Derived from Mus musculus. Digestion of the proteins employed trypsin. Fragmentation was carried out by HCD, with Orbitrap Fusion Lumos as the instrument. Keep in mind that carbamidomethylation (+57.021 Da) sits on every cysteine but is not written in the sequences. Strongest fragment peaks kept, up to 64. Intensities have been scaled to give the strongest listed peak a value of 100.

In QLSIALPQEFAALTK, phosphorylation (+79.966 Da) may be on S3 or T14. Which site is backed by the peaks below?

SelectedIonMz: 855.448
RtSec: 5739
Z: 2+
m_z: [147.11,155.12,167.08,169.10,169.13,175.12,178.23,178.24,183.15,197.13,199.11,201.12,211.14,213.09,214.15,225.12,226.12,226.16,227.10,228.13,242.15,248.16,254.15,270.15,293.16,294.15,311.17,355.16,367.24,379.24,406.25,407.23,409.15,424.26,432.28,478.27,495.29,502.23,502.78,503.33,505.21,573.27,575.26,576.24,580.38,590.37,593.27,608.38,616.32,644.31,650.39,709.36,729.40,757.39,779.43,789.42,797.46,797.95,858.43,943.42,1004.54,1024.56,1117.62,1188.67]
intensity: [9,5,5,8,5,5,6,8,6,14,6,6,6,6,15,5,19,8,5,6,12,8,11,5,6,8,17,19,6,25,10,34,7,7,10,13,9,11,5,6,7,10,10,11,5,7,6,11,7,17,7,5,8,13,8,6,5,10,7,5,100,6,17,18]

The modification sits at S3, so the peptide is QLS(+79.97)IALPQEFAALTK. The observation of y9 at 1004.54, y10 at 1117.62 and y11 at 1188.67 is consistent with S3 and inconsistent with T14.

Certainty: 99%
Peak annotations:
y1 147.11
y2 248.16
y4 432.28
y5 503.33
y6 650.39
y7 779.43
y9 1004.54
y9 2+ 502.78
y10 1117.62
y11 1188.67
b2 242.15
b3 409.15
b5 593.27
b2-NH3 225.12
b3-H3PO4 311.17
b4-H3PO4 424.26
b4-NH3 505.21
b5-H3PO4 495.29
b5-H2O 575.26
b5-NH3 576.24
b6-H3PO4 608.38
a2 214.15
internal-LP-CO 183.15
internal-LP 211.14
internal-PQ 226.12
internal-PQE 355.16
internal-PQEFA 573.27
internal-PQEFAA 644.31